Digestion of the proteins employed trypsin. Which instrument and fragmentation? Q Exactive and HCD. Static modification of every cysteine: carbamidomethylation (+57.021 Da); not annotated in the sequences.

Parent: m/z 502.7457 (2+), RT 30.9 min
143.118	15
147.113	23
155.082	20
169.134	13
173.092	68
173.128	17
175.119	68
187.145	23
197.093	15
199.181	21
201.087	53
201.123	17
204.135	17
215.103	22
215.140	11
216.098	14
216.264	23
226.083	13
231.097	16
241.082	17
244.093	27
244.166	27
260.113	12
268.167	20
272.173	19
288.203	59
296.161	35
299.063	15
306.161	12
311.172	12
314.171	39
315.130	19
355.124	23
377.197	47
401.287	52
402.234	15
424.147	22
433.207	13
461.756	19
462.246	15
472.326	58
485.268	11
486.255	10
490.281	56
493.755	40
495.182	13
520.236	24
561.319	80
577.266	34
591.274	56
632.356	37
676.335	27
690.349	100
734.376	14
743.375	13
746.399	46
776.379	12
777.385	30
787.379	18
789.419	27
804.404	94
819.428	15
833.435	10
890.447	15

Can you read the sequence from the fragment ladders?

At charge 2+, a precursor m/z of 502.7457 gives a neutral mass of 1003.477 Da.

Reading from the C-terminal end, the y series starts at water plus a proton (19.018):
y1 175.119: +156.101 = R
y2 306.161: +131.042 = M
y3 377.197: +71.036 = A
y4 490.281: +113.084 = L/I
y5 561.319: +71.038 = A
y7 804.404: +243.085 = a gap (could be D + Q, or E + N, or G + W, in either order)
Going from the last y ion to the whole peptide (MH+): 200.08 = a gap (could be A + E, in either order)

With a proton (1.007) as the starting point, the b ladder from the N-terminus reads:
b2 201.087: +200.080 = a gap (could be A + E, in either order)
b3 315.130: +114.043 = N

Given the precursor mass, the b ion at 315.130 and the y ion at 561.319 break bonds that are 129.04 apart: E

Reading, N- to C-terminus: (200.080 Da)NEALAMR (unresolved stretches are given as masses). I and L are not distinguished.

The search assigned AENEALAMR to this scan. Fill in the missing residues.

- AE: calculated 200.080, observed 200.080
Peptide mass: 1003.476 Da (calculated).

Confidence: 0.99
Identified fragments: y7 at 804.404; y5 at 561.319; a2 at 173.092; y1 at 175.119; y4 at 490.281; b2 at 201.087; y3 at 377.197; int EAL at 314.171; int EAL-H2O at 296.161; b3 at 315.130; y7-NH3 at 787.379; y2 at 306.161